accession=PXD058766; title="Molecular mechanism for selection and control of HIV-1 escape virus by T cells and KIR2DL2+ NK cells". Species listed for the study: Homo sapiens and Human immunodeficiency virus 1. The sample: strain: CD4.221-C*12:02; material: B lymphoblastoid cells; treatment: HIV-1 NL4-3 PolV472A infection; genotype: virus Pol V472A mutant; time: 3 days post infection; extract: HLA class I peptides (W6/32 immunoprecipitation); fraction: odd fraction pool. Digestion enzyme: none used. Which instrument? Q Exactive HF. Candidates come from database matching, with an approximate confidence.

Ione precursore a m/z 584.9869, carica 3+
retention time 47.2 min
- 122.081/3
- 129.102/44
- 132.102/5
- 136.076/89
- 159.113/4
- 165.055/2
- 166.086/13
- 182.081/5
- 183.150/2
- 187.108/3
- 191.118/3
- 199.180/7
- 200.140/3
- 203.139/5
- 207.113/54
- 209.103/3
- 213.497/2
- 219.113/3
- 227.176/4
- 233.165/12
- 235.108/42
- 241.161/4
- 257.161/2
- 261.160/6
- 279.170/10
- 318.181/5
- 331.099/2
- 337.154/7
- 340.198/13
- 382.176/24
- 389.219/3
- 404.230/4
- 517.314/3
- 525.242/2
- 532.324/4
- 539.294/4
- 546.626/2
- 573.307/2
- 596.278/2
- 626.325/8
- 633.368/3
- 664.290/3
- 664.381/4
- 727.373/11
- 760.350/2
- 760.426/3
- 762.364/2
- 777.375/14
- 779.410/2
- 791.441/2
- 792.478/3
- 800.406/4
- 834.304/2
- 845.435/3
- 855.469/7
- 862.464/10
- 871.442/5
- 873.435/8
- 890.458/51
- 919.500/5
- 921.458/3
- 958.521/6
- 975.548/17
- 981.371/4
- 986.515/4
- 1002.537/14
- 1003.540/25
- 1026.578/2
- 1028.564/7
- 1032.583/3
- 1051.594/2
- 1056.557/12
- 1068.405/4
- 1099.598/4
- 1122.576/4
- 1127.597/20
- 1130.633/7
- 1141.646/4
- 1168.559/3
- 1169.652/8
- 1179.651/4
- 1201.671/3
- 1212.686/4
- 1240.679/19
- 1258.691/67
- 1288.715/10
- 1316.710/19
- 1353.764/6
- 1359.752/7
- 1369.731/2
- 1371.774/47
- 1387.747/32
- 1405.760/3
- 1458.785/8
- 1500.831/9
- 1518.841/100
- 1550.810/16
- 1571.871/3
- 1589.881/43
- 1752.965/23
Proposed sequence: YAFLGAKFKTSAQHAL, very high
Modifications: none; Calculated monoisotopic mass: 1751.9359 Da; Error: +1.7 ppm; Intensity explained: 56%; Bonds covered: 14 of 15; Species: Homo sapiens; Neutral mass: 1751.939 Da
Labelled peaks: y14+ = 1518.84, imm(Y) = 136.08, y12+ = 1258.69, a2+ = 207.11, y13+ = 1371.77, y15+ = 1589.88, b2+ = 235.11, b3+ = 382.18, y12-H2O+ = 1240.68, b14+ = 1550.81, y9+ = 1002.54, y3+ = 340.20, internal FL-CO = 233.17, y7+ = 727.37, y14-H2O+ = 1500.83, y6+ = 626.33, y10+ = 1130.63, y8+ = 855.47, y13-H2O+ = 1353.76, internal FL = 261.16, y2+ = 203.14, internal FLG = 318.18, y1+ = 132.10, internal GAKF = 404.23, y5+ = 539.29, internal HA = 209.10, internal AFLG = 389.22, internal AF = 219.11, y15-H2O+ = 1571.87, internal AF-CO = 191.12, y11+ = 1201.67, internal AK = 200.14, b9+ = 1026.58, internal GAK = 257.16